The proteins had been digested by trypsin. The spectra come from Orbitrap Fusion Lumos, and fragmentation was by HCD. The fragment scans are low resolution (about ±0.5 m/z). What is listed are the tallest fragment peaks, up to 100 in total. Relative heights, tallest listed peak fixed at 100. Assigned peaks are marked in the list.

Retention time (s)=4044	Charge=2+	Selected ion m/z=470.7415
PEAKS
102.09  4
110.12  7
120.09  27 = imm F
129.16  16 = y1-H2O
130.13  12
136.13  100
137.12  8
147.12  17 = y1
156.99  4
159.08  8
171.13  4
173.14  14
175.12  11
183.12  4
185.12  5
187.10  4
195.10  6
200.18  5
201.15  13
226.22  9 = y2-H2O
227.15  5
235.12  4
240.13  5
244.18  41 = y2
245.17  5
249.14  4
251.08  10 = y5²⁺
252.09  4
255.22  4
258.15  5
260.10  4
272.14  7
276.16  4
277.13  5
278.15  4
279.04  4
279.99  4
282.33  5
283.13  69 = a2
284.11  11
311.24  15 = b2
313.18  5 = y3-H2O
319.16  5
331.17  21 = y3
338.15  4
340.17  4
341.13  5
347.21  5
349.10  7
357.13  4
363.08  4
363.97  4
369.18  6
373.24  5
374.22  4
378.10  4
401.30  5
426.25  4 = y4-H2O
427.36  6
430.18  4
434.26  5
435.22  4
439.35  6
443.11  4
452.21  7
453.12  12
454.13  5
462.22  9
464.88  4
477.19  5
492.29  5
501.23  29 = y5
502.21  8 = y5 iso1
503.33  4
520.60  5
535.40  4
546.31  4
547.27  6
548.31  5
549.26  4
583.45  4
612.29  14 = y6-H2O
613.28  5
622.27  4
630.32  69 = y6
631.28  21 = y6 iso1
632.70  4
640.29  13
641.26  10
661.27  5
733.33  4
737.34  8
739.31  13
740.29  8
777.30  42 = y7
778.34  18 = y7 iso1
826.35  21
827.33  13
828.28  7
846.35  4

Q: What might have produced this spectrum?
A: YFEGISPK, very strong, 99%

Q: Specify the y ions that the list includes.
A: y1, y2, y3, y5, y6 and y7.

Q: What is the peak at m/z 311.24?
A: m/z 311.24 = b2; the first 2 residues (YF), charge 1+.